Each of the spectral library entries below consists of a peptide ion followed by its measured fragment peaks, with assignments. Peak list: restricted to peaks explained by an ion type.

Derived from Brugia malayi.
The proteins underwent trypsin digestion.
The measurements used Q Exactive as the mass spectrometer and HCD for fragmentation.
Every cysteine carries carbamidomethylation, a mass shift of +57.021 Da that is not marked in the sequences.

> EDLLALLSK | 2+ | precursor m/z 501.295
102.055 25 a1
129.102 52 y1-H2O
130.086 30 y1-NH3
147.112 38 y1
216.133 18 y2-H2O
217.081 18 a2
227.065 32 b2-H2O
234.144 91 y2
245.075 32 b2
298.211 42 int. LLA
340.149 16 b3-H2O
347.227 42 y3
358.159 6 b3
385.242 10 int. ALLS
453.233 22 b4-H2O
460.311 35 y4
524.268 12 b5-H2O
531.348 100 y5
644.431 47 y6
757.517 14 y7
Estimated probability: 99%

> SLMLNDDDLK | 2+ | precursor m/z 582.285
104.053 24 immonium M
129.102 17 y1-H2O
130.086 9 y1-NH3
147.113 16 y1
173.129 100 a2
183.113 5 b2-H2O
201.123 34 b2
202.082 3 int. ND-CO
203.066 3 int. DD-CO
217.137 19 int. LM-CO
228.134 3 int. LN
230.077 6 int. ND
231.061 3 int. DD
245.132 5 int. LM
260.197 14 y2
332.163 7 b3
345.104 3 int. NDD
346.088 4 int. DDD
375.224 4 y3
460.131 8 int. NDDD
482.226 4 y8 2+
490.250 4 y4
605.277 5 y5
719.320 23 y6
832.404 24 y7
963.446 30 y8
Estimated probability: 99%

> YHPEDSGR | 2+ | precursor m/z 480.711
102.055 4 immonium E
110.072 85 immonium H
112.087 7 immonium R-NH3
136.076 13 immonium Y
158.092 17 y1-NH3
175.119 27 y1
199.108 11 int. PE-CO
227.103 6 int. PE
232.141 4 y2
273.134 25 a2
301.129 76 b2
302.147 3 y3-NH3
319.172 34 y3
342.130 9 int. PED
399.182 3 y7 2+
434.199 9 y4
563.241 4 y5
660.294 100 y6
Estimated probability: 99%

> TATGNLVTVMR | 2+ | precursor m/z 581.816
104.053 12 immonium M
131.082 12 int. TG-CO
141.066 9 int. TG-H2O
145.097 100 a2
155.081 16 b2-H2O
158.092 21 y1-NH3
159.076 16 int. TG
172.072 17 int. GN
173.092 57 b2
173.129 25 int. VT-CO
175.119 68 y1
183.113 14 int. VT-H2O
200.139 11 int. NL-CO
201.123 31 int. VT
228.134 16 int. NL
273.119 29 int. TGN
285.156 12 int. GNL
289.133 25 y2-NH3
306.160 16 y2
386.204 9 int. TGNL
405.228 15 y3
428.177 11 b5-NH3
506.276 68 y4
572.811 17 precursor-H2O 2+
605.344 74 y5
718.428 29 y6
832.470 17 y7
889.492 36 y8
990.541 44 y9
Estimated probability: 99%

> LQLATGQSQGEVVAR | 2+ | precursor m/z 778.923
101.071 14 immonium Q
112.087 4 immonium R-NH3
157.133 6 int. LA-CO
158.092 7 y1-NH3
171.112 3 int. VA
173.091 5 int. AT
175.118 27 y1
185.127 7 int. LA
186.087 5 int. GQ
187.071 5 int. GE
214.154 9 a2
216.097 7 int. QS
225.122 28 b2-NH3
229.129 6 y2-NH3
242.149 100 b2
246.155 16 y2
268.165 5 int. LAT-H2O
273.118 4 int. GQS
286.138 4 int. GEV
286.175 4 int. LAT
287.134 4 int. TGQ
313.185 8 int. QLA
345.223 14 y3
355.232 25 b3
426.269 9 b4
444.291 16 y4
527.318 4 b5
573.335 4 y5
630.354 19 y6
658.349 11 y13 2+
712.396 4 b7
758.413 10 y7
769.915 10 precursor-H2O 2+
845.444 31 y8
973.503 9 y9
1013.496 4 y10-NH3
1030.523 35 y10
1131.570 38 y11
1202.608 32 y12
1315.692 21 y13
Estimated probability: 99%